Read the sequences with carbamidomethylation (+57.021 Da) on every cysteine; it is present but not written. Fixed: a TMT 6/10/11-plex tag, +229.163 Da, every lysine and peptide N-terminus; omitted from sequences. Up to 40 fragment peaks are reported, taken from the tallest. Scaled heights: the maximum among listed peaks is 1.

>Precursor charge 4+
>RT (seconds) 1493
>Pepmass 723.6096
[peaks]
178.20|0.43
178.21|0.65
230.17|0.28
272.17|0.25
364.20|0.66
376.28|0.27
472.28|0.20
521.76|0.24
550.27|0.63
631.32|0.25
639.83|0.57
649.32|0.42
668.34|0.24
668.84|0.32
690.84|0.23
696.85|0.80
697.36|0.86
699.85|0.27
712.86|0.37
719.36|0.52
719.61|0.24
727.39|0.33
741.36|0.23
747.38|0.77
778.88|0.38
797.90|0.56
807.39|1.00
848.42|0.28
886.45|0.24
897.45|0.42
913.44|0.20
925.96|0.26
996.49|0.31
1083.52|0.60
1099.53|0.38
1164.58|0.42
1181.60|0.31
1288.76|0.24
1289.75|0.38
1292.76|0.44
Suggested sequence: REPDSNGGGPTTTGGPPAGAEEAQRPR - 90%
PTMs: only the fixed ones
Molecular formula: C115[13C]4H192N39[15N]O44
Backbone bonds with an ion: 11 of 26
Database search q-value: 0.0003
From protein: Protein MTSS 1 (Mtss1, Q8R1S4)
Taxon: Mus musculus
Stretches of unproven order: R1-D4, S5-G8, P17-R25, P26-R27
Explained peaks: 807.39 (b15(2+)); 697.36 (y14(2+) M+1); 696.85 (y14(2+)); 747.38 (y15(2+)); 364.20 (b4(2+)); 550.27 (b9(2+)); 639.83 (y12(2+)); 797.90 (y16(2+)); 719.36 (prec-17(4+)); 649.32 (b11(2+)); 1164.58 (y11-17); 1099.53 (b9); 778.88 (b14(2+)); 727.39 (b4); 668.84 (y13(2+) M+1); 1181.60 (y11); 996.49 (y9-17); 848.42 (y17(2+)); 230.17 (cleaved tag); 699.85 (b12(2+)); 272.17 (y2); 631.32 (y12-17(2+)); 521.76 (b8(2+)); 668.34 (y13(2+)); 719.61 (prec-17(4+) M+1); 690.84 (b12-18(2+)); 741.36 (b13-18(2+))

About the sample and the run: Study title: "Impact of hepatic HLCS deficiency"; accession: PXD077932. The sample was sourced from Mus musculus. Sample conditions: run type: fraction series; material: liver; genotype: Hlcs floxed; time: 24 h fasted; tmt mix: eGFP-injected control and iCre-injected Hlcs liver knockout; fraction: 17. The proteins underwent trypsin digestion. Instrument and fragmentation method: Orbitrap Fusion Lumos, HCD.